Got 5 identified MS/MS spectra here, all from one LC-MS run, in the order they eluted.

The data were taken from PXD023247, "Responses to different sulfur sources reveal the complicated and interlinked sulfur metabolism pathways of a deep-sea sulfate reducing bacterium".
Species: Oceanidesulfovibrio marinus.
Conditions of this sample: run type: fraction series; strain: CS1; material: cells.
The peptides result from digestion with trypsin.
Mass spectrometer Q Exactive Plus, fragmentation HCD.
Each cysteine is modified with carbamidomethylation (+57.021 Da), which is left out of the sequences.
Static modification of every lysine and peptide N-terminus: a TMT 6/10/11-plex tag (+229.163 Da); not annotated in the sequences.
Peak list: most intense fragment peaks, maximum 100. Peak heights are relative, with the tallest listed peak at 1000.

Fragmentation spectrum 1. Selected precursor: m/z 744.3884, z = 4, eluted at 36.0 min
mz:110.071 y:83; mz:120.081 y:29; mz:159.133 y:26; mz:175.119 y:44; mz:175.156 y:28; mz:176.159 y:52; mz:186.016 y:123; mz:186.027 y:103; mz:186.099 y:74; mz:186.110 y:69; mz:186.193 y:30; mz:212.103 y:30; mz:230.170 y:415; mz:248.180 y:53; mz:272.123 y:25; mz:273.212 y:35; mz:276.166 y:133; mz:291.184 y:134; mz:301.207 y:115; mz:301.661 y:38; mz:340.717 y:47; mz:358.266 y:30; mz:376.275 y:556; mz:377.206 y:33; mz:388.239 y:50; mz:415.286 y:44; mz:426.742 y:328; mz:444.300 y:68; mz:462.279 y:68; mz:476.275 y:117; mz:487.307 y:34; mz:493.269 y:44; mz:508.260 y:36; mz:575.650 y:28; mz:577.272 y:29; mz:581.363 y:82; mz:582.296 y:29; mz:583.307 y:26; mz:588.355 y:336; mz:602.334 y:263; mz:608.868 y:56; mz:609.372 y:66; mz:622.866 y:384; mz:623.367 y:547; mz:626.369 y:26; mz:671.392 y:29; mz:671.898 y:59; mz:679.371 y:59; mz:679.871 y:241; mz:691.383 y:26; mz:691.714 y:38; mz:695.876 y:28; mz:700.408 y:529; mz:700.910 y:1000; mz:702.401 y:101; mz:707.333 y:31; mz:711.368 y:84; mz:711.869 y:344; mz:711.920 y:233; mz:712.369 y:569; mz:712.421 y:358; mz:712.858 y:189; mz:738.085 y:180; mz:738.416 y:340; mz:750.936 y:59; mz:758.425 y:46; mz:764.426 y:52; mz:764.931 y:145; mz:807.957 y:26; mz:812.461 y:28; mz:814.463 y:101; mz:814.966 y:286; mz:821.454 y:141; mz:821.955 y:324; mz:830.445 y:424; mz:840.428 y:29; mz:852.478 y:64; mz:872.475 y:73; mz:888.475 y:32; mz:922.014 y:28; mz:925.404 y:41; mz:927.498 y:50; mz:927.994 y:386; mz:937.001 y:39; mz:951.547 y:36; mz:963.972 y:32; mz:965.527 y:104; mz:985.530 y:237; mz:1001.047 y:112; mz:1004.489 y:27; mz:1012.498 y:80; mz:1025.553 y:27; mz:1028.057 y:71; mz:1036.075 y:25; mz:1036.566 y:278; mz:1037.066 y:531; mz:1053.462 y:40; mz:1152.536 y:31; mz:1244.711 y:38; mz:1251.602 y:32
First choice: TIHVGDVPLGGDHPVVVQSMTNTDTR [very likely]
Elemental formula: C124[13C]4H209N36[15N]O42S | Species: Oceanidesulfovibrio marinus
Labelled peaks: immonium H = 110.071 | y1 = 175.119 | whole tag = 230.170 | y2 = 276.166 | b3 2+ = 291.184 | b4 2+ = 340.717 | b6 2+ = 426.742 | b2 = 444.300 | b7 2+ = 476.275 | b3 = 581.363 | b12 2+ = 695.876 | y6 = 707.333 | b6 = 852.478 | y8 = 925.404 | b7 = 951.547 | y18 2+ = 963.972 | y19 2+ = 1012.498 | y9 = 1053.462 | y10 = 1152.536 | y11 = 1251.602

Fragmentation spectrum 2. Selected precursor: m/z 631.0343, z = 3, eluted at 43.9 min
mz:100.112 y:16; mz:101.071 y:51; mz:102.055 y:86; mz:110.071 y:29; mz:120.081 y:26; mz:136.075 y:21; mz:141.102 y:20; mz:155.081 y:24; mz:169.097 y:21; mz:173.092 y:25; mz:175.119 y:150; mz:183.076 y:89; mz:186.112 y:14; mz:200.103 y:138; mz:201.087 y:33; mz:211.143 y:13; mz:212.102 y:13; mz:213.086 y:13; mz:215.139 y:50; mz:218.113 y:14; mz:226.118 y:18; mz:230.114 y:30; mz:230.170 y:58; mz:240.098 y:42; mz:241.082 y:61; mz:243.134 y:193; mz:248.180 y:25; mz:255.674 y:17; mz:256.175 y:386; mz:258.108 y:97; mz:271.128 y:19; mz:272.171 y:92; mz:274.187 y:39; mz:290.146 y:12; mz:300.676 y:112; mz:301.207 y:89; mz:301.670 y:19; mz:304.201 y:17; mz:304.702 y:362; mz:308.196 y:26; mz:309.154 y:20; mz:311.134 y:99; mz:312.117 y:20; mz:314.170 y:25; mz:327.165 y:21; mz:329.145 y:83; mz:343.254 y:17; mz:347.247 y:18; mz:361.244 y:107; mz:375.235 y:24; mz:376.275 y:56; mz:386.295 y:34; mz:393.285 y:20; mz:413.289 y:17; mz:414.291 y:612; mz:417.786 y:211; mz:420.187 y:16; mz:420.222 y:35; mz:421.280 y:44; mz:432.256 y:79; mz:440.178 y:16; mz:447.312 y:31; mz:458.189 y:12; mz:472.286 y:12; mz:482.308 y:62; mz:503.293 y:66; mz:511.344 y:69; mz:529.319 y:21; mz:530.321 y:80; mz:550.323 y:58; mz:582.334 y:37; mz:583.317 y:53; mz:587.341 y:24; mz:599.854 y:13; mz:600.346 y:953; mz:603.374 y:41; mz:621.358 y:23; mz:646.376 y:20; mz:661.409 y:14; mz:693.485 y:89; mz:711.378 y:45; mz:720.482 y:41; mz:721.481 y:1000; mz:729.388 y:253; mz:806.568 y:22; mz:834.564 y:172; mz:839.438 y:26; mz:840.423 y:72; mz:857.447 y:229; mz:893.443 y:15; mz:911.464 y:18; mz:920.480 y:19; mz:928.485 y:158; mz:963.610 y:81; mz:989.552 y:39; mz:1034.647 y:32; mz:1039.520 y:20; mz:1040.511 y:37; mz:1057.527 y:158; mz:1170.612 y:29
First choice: ALPPLIEAQEPAGTVR [near certain]
Elemental formula: C82[13C]4H144N21[15N]O25 | Species: Oceanidesulfovibrio marinus
Labelled peaks: immonium Q = 101.071 | immonium E = 102.055 | internal PA-CO = 141.102 | internal PA = 169.097 | internal EA-CO = 173.092 | y1 = 175.119 | internal EA-H2O = 183.076 | internal AQ = 200.103 | internal EA = 201.087 | internal LP = 211.143 | internal AGT-H2O = 212.102 | internal IE-CO = 215.139 | internal PAG = 226.118 | internal AGT = 230.114 | whole tag = 230.170 | internal QE-H2O = 240.098 | internal IE = 243.134 | y2-H2O = 256.175 | internal QE = 258.108 | y2 = 274.187 | y6 2+ = 300.676 | b1 = 301.207 | internal LPP = 308.196 | internal EAQ-H2O = 311.134 | internal IEA = 314.170 | internal PAGT = 327.165 | internal EAQ = 329.145 | y3 = 375.235 | a2 = 386.295 | b2 = 414.291 | y8-H2O 2+ = 420.222 | internal LPPL = 421.280 | y4 = 432.256 | internal EAQE = 458.189 | y5 = 503.293 | b3 = 511.344 | internal PPLIE = 550.323 | y6-H2O = 582.334 | y6-NH3 = 583.317 | y6 = 600.346 | internal PPLIEA = 621.358 | a5 = 693.485 | y7-H2O = 711.378 | b5 = 721.481 | y7 = 729.388 | a6 = 806.568 | b6 = 834.564 | y8-H2O = 839.438 | y8-NH3 = 840.423 | y8 = 857.447 | y9-NH3 = 911.464 | y9 = 928.485 | b7 = 963.610 | b8 = 1034.647 | y10-H2O = 1039.520 | y10 = 1057.527 | y11 = 1170.612

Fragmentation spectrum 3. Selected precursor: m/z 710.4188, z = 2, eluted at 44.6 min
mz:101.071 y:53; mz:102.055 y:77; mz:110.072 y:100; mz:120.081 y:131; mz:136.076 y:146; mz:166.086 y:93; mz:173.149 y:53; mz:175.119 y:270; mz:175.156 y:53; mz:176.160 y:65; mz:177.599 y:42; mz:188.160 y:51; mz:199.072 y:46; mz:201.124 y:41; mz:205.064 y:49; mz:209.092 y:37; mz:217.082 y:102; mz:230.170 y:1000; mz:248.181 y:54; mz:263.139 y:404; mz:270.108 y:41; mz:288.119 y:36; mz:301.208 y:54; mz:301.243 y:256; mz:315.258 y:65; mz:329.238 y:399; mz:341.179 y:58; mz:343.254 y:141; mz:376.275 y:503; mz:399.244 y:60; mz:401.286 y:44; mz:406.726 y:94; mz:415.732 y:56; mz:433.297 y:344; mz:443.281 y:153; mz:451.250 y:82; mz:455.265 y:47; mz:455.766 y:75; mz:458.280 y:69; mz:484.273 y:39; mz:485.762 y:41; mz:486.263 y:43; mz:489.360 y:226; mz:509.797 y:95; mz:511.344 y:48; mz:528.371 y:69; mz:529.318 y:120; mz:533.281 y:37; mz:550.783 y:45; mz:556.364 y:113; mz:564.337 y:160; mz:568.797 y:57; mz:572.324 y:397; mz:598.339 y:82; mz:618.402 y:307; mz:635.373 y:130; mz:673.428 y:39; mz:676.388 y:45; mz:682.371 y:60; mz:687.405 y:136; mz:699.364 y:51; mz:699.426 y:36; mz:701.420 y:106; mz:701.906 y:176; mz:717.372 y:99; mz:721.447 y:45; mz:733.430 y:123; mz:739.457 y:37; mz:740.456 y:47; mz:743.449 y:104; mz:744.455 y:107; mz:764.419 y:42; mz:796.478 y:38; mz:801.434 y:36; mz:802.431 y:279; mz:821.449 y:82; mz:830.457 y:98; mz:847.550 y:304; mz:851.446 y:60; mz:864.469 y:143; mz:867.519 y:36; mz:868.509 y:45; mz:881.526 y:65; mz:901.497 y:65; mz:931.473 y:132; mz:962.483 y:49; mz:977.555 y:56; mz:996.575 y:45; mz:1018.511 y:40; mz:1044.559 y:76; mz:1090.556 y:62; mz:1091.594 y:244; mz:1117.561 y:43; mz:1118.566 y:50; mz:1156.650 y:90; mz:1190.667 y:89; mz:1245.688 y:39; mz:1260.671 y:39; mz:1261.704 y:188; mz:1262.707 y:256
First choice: VNLMDELK [near certain]
Elemental formula: C57[13C]8H112N12[15N]2O18S | Species: Oceanidesulfovibrio marinus
Labelled peaks: immonium E = 102.055 | whole tag = 230.170 | a1 = 301.243 | b1 = 329.238 | y1 = 376.275 | b2 = 443.281 | y2 = 489.360 | a3 = 528.371 | b3 = 556.364 | y3 = 618.402 | b4 = 687.405 | parent-NH3 2+ = 701.906 | y4 = 733.430 | b5 = 802.431 | y5 = 864.469 | b6 = 931.473 | y6 = 977.555 | b7 = 1044.559 | y7 = 1091.594

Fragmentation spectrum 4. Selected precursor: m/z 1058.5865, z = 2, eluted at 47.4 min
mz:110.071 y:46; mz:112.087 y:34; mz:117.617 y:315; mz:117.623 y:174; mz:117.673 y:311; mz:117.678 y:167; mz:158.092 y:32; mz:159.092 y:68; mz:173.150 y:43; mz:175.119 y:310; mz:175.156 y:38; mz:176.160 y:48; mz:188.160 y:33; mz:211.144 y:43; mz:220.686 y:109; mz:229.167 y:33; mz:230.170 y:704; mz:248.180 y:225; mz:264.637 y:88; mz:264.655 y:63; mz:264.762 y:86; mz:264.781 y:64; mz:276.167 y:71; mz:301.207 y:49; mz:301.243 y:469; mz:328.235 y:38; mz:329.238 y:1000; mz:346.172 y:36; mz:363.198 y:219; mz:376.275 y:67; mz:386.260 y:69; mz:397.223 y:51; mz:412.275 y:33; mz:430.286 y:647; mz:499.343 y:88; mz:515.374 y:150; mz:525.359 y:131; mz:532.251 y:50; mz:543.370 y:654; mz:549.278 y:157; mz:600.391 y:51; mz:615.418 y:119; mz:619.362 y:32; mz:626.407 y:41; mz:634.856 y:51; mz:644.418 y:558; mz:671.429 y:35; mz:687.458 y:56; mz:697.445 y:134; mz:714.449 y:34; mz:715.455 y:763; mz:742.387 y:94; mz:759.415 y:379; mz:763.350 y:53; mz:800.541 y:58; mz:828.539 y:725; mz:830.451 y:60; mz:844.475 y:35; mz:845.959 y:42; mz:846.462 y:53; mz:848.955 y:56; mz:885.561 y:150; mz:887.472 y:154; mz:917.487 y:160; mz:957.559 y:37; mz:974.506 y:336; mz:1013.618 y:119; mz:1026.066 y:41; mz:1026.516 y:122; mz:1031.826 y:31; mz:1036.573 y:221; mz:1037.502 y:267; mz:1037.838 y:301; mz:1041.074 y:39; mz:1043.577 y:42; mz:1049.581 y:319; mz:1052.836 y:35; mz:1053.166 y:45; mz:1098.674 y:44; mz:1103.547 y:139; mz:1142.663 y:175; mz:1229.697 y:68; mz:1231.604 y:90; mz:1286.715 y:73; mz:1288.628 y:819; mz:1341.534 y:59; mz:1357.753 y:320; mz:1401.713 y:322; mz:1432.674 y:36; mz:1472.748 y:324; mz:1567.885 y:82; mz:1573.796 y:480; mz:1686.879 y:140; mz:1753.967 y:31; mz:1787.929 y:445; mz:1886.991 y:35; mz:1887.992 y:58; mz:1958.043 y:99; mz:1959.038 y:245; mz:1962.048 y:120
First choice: VTITAIGQESGAPLWSTR [near certain]
Elemental formula: C91[13C]4H155N24[15N]O29 | Species: Oceanidesulfovibrio marinus
Labelled peaks: immonium R-NH3 = 112.087 | y1-NH3 = 158.092 | immonium W = 159.092 | y1 = 175.119 | internal PL = 211.144 | whole tag = 230.170 | y2 = 276.167 | a1 = 301.243 | b1 = 329.238 | y3-NH3 = 346.172 | y3 = 363.198 | internal PLW = 397.223 | b2-H2O = 412.275 | b2 = 430.286 | a3 = 515.374 | b3-H2O = 525.359 | y4-NH3 = 532.251 | b3 = 543.370 | y4 = 549.278 | b4-H2O = 626.407 | b4 = 644.418 | a5 = 687.458 | b5-H2O = 697.445 | b5 = 715.455 | y6-NH3 = 742.387 | y6 = 759.415 | a6 = 800.541 | b6 = 828.539 | y7 = 830.451 | b7 = 885.561 | y8 = 887.472 | y9 = 974.506 | b8 = 1013.618 | parent-H2O 2+ = 1049.581 | y10 = 1103.547 | b9 = 1142.663 | b10 = 1229.697 | y11 = 1231.604 | b11 = 1286.715 | y12 = 1288.628 | b12 = 1357.753 | y13 = 1401.713 | y14 = 1472.748 | b14 = 1567.885 | y15 = 1573.796 | y16 = 1686.879 | b15 = 1753.967 | y17 = 1787.929

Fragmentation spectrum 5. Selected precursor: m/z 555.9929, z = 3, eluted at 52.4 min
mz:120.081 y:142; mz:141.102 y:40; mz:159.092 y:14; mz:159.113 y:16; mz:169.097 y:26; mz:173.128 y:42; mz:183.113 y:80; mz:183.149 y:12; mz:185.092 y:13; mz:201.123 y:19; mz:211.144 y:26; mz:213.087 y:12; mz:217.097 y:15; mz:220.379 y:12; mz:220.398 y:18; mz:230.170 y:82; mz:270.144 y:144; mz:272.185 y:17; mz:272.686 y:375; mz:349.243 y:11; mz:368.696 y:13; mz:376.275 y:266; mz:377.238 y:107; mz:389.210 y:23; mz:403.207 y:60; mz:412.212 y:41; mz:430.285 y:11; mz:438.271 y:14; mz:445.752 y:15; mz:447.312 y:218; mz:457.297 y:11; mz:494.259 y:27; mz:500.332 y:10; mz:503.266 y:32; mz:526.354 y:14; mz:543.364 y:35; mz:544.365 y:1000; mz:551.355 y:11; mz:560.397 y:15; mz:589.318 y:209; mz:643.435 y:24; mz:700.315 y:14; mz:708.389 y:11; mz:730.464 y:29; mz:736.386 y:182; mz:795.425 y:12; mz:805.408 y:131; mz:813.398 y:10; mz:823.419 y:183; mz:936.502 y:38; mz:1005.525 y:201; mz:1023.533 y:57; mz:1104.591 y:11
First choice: FPDFSLSVPAK [near certain]
Elemental formula: C74[13C]8H126N14[15N]2O20
Labelled peaks: immonium F = 120.081 | internal PA-CO = 141.102 | internal PA = 169.097 | internal SL-CO = 173.128 | internal SL-H2O = 183.113 | internal PD-CO = 185.092 | internal SL = 201.123 | internal PD = 213.087 | whole tag = 230.170 | y3 2+ = 272.686 | a1 = 349.243 | y1 = 376.275 | b1 = 377.238 | y2-NH3 = 430.285 | y2 = 447.312 | y3-H2O = 526.354 | y3 = 544.365 | b3 = 589.318 | y4 = 643.435 | a4 = 708.389 | y5 = 730.464 | b4 = 736.386 | a5 = 795.425 | b5-H2O = 805.408 | b5 = 823.419 | b6 = 936.502 | b7-H2O = 1005.525 | b7 = 1023.533 | b8-H2O = 1104.591